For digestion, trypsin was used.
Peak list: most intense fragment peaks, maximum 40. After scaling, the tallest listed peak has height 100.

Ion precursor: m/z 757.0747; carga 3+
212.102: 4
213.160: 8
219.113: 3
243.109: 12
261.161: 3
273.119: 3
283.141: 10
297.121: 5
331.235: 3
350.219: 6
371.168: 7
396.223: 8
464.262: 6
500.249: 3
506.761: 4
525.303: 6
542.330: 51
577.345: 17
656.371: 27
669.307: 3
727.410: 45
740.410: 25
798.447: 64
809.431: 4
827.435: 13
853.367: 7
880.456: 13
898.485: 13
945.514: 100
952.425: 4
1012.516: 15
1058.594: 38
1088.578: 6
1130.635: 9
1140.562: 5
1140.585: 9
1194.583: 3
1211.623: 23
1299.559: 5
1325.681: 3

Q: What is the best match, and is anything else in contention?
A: LVHNLYSANQALFAANPNALK, very strong, 99%

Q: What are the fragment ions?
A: y9 (945.51), y8 (798.45), y5 (542.33), y7 (727.41), y10 (1058.59), y6 (656.37), b6 (740.41), b11 (1211.62), b5 (577.35), b9 (1012.52), b8 (898.49), b7 (827.44), b8-H2O (880.46), internal NQ (243.11), internal ANP (283.14), b10 (1140.59), internal PNAL (396.22), b2 (213.16), b4 (464.26), b3 (350.22), y5-NH3 (525.30), b9++ (506.76), b7-H2O (809.43), internal NP (212.10), internal FA (219.11), b11-NH3 (1194.58), y3 (331.24), internal LF (261.16), internal SAN (273.12)

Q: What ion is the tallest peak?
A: The peak at m/z 945.514 is y9: the last 9 residues (FAANPNALK), charge 1+.

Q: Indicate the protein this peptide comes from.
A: Importin N-terminal domain-containing protein (SMACR_03371, A0A8S8ZXC8), residues 1069 to 1089; it is shared, with other genes numbering 1.